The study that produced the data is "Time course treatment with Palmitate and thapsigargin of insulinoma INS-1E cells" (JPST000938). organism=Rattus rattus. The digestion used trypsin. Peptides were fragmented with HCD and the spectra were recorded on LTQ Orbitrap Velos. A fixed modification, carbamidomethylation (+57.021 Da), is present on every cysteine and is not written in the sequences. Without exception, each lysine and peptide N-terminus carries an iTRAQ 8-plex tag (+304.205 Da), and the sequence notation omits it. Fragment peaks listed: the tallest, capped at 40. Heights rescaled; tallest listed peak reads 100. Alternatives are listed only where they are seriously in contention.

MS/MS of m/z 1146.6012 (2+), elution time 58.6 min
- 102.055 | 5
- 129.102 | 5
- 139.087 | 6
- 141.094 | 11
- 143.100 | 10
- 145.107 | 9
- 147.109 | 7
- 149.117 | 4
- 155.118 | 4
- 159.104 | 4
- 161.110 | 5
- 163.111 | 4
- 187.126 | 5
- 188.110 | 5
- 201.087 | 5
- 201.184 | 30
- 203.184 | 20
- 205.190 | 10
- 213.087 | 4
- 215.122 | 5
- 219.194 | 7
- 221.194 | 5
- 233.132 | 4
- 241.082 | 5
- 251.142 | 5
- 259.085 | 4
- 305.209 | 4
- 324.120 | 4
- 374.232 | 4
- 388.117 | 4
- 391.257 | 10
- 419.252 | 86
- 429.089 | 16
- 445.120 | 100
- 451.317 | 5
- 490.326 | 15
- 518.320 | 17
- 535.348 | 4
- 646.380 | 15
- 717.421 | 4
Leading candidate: NVQAEEM(+15.99)VEFSSGLK [good, 90%]
Modifications: oxidation on M7 | Elemental formula: C85[13C]14H162N24[15N]2O33S | Error: -2.2 ppm | Share of listed intensity explained: 34% | Bond coverage: 5 of 14 | Residues whose order the peaks leave open: E5-L14
Peak identities:
451.317 → y1
419.252 → b1
518.320 → b2
646.380 → b3
717.421 → b4
391.257 → a1
490.326 → a2
102.055 → immonium E
305.209 → tag ion